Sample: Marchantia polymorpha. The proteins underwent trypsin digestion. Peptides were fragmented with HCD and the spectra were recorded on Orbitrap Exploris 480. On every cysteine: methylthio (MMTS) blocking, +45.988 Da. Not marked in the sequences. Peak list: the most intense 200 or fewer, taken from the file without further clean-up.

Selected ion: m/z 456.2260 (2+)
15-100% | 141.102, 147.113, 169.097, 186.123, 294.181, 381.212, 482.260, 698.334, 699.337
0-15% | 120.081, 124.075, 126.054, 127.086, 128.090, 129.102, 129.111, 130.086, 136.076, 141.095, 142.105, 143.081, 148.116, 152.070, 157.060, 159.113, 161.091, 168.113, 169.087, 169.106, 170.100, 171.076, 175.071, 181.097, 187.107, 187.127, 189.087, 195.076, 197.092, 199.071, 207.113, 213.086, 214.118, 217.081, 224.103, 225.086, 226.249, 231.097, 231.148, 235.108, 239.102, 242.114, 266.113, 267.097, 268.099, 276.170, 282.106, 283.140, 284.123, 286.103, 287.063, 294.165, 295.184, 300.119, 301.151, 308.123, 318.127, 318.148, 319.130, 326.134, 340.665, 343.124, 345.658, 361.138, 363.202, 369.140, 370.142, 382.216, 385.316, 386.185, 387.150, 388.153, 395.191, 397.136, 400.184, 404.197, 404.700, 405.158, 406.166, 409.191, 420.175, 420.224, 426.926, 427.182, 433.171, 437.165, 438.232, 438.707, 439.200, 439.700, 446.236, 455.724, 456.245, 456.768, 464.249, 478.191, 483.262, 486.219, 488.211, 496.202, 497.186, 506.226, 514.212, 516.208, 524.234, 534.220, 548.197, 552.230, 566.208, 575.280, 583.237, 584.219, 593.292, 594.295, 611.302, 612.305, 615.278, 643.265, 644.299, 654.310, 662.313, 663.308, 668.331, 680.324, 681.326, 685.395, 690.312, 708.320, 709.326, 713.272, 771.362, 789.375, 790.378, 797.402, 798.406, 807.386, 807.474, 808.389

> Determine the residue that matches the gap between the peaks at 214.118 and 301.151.
It works out to 87.033, which fits serine (S) (residue mass 87.032).

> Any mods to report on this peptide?
None.

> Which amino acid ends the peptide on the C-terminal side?
Lysine [K].

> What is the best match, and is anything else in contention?
NVSETSFK
Posterior probability: 99%

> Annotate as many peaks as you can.
120.081 imm F
129.102 y1-H2O
130.086 y1-NH3
147.113 y1
148.116 y1 13C
159.113 int(VS-CO)
161.091 int(TS-CO)
169.097 int(VS-H2O)
170.100 int(VS-H2O) 13C
171.076 int(TS-H2O)
186.123 a2
187.107 int(VS)
187.127 a2 13C
189.087 int(TS)
197.092 b2-NH3
199.071 int(SE-H2O)
207.113 int(SF-CO)
213.086 int(ET-H2O)
214.118 b2
217.081 int(SE)
231.097 int(ET)
235.108 int(SF)
276.170 y2-H2O
283.140 b3-H2O
284.123 b3-NH3
294.181 y2
295.184 y2 13C
300.119 int(SET-H2O)
301.151 b3
318.127 int(SET)
319.130 int(SET) 13C
340.665 y6-H2O^2
363.202 y3-H2O
381.212 y3
382.216 y3 13C
405.158 int(SETS)
464.249 y4-H2O
482.260 y4
483.262 y4 13C
514.212 b5-NH3
593.292 y5-H2O
594.295 y5-H2O 13C
611.302 y5
612.305 y5 13C
680.324 y6-H2O
681.326 y6-H2O 13C
698.334 y6
699.337 y6 13C
797.402 y7
798.406 y7 13C

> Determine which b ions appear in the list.
b2 and b3.

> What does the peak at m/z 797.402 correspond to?
Identity of m/z 797.402: y7 - the last 7 residues (VSETSFK), charge 1+.